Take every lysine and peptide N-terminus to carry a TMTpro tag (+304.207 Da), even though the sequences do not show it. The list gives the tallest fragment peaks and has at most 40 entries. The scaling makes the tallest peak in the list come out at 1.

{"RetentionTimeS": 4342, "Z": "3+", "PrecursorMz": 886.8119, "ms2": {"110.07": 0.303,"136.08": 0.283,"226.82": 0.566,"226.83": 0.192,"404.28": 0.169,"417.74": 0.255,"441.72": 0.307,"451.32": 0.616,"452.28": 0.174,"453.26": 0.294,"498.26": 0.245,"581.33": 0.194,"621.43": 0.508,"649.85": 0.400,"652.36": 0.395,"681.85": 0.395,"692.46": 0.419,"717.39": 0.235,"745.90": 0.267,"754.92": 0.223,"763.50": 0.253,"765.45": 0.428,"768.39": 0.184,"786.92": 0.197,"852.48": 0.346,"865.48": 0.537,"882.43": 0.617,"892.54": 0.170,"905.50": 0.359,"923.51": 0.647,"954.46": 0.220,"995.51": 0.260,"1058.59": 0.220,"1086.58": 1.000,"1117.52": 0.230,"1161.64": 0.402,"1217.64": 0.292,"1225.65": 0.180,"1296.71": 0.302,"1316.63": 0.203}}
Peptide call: FEAISAYPIHGM(ox)EEAAGIK
Match confidence: high
Also possible: none close
Modifications: oxidation on M12
Error: +4.5 ppm
Intensity explained: 72%
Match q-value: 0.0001
Taxon: Bdellovibrio bacteriovorus
Observed mass: 2657.414 Da
Stretches of unproven order: P8-I9, M12-E13, G17-I18
Matched peaks:
mz,ion
1086.58,b7
923.51,b6
451.32,y1
865.48,precursor-CH4SO^3
621.43,y3
765.45,b4
692.46,y4
1161.64,y9-CH4SO
649.85,y10-CH4SO^2
681.85,y10^2
652.36,b3
905.50,b6-H2O
852.48,b5
110.07,imm. H
1296.71,b9
136.08,imm. Y
745.90,b11^2
995.51,y16-NH3^2
763.50,y5
717.39,b10^2
754.92,y12-CH4SO^2
1058.59,a7
786.92,y12^2
581.33,b2
1225.65,y9
452.28,b1
892.54,y6
Apparently also in the isolation window: YDANNIYLAAQYTQTYNATR, charge 3, m/z 886.77; its peaks: b4 768.39, b5 882.43, y8 954.46, y9 1117.52, y11 1316.63

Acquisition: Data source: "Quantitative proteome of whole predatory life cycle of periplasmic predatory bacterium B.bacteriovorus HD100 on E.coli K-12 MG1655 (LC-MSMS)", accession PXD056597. Species sampled: Bdellovibrio bacteriovorus HD100. Sample conditions: strain: HD100 and K-12 MG1655; material: cell pellet; genotype: wild type; medium: Ca/HEPES buffer. Protein digestion was performed with trypsin. Mass spectrometer: Orbitrap Fusion Lumos.